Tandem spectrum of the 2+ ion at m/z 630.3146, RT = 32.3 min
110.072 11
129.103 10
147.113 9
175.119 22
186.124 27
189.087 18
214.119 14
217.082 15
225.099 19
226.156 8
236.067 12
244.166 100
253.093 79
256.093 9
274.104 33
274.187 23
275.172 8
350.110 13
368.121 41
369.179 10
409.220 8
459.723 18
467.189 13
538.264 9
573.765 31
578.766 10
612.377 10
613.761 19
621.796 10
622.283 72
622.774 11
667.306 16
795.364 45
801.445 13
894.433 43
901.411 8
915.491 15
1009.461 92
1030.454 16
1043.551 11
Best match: SEGANGGTTIQPK
Certainty: 0.99
Modified residues: none
Chemical formula: C51H86N16O21
Precursor mass error: -0.6 ppm
Share of listed intensity explained: 25%
Bonds covered: 6 of 12
Labelled peaks: y1-H2O 129.103; y1 147.113; a2 189.087; b2 217.082; y2-H2O 226.156; y2 244.166; b3-H2O 256.093; b3 274.104; y8 801.445; y9 915.491; y11 1043.551

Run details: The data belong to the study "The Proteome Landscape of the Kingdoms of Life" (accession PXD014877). Sample conditions: organism: Gallus gallus; fraction: high-pH fraction 7. Proteins were subjected to digestion with trypsin. Recorded with HCD fragmentation (instrument: Q Exactive).